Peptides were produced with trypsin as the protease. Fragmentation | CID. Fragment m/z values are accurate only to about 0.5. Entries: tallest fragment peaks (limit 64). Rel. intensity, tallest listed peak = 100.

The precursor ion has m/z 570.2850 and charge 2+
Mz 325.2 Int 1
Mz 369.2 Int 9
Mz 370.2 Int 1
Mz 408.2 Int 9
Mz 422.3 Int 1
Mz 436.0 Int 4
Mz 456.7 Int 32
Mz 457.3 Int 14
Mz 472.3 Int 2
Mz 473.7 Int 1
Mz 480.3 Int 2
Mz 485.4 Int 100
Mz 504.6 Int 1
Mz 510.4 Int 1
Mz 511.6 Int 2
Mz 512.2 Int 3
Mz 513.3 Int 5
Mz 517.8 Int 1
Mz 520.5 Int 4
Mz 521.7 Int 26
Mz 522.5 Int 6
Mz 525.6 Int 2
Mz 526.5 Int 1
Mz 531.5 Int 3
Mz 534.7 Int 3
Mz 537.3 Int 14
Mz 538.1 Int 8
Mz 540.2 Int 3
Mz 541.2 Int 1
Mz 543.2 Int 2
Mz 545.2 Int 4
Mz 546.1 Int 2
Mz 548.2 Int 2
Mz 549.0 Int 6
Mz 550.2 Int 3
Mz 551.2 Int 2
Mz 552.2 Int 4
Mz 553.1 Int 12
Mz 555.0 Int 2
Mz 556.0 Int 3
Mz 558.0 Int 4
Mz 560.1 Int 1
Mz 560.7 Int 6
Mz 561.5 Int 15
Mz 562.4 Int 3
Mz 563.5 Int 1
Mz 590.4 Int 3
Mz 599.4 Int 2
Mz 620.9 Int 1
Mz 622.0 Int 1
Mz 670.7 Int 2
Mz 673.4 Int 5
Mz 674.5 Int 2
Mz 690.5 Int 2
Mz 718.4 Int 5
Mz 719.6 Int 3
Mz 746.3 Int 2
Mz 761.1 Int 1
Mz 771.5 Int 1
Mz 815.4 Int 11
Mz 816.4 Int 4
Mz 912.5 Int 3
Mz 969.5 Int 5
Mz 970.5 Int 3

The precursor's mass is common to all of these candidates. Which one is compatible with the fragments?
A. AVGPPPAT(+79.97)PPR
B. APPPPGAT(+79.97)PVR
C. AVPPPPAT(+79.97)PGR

A

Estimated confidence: 99%
Annotation:
* 485.4 = y_9(2+)
* 456.7 = y_8(2+)
* 521.7 = p-H3PO4(2+)
* 561.5 = p-H2O(2+)
* 815.4 = y_7
* 369.2 = y_3
* 408.2 = y_7(2+) or y_8-H3PO4(2+)
* 969.5 = y_9
* 673.4 = b_8-H3PO4
* 718.4 = y_6
* 816.4 = y_7+i
* 912.5 = y_8
* 590.4 = b_7
* 674.5 = b_8-H3PO4+i
* 370.2 = y_3+i